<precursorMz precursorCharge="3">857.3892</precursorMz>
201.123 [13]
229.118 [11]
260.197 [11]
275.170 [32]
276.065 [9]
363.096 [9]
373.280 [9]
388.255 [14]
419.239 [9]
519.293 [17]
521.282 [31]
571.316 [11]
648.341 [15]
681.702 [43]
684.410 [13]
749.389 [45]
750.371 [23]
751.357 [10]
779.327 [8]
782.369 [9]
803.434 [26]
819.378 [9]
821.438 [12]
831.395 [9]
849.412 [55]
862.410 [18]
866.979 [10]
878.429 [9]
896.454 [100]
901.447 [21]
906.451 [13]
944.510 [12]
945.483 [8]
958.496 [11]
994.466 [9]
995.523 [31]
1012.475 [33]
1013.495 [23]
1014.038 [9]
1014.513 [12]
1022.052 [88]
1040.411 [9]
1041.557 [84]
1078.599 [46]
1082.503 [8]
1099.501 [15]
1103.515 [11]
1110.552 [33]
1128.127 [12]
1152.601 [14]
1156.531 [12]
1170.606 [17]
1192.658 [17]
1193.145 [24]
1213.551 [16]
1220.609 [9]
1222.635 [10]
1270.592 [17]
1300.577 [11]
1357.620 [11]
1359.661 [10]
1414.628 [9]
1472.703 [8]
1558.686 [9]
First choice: GPLHTDEVYSGGSC[Carbamidomethyl]DVFTEMIGAK
How sure: high, 99%
Explained intensity: 43%
Bonds covered: 14 of 23
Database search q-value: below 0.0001
Source protein: Cytosolic purine 5'-nucleotidase (100121482, A0A7M7M201)
Residues: 387-410
Taxon: Nasonia vitripennis
Neutral mass: 2569.146 Da
Stretches of unproven order: G1-V8, G22-K24
Marked peaks: {"275.170": "y_3", "388.255": "y_4", "519.293": "y_5", "648.341": "y_6", "749.389": "y_7", "896.454": "y_8", "995.523": "y_9", "1110.552": "y_10", "1270.592": "y_11", "1357.620": "y_12", "1414.628": "y_13", "1558.686": "y_15", "849.412": "b_8", "1012.475": "b_9", "1099.501": "b_10", "1156.531": "b_11", "1213.551": "b_12", "1300.577": "b_13", "201.123": "y_2-17", "878.429": "y_8-18", "831.395": "b_8-18", "994.466": "b_9-18", "779.327": "b_15-18^2+", "229.118": "internal EV", "276.065": "internal C[Carbamidomethyl]D", "363.096": "internal SC[Carbamidomethyl]D"}

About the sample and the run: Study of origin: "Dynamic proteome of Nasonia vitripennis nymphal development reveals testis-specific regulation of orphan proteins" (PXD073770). Source organism: Nasonia vitripennis. Protein digestion was performed with trypsin. Which instrument? Q Exactive HF.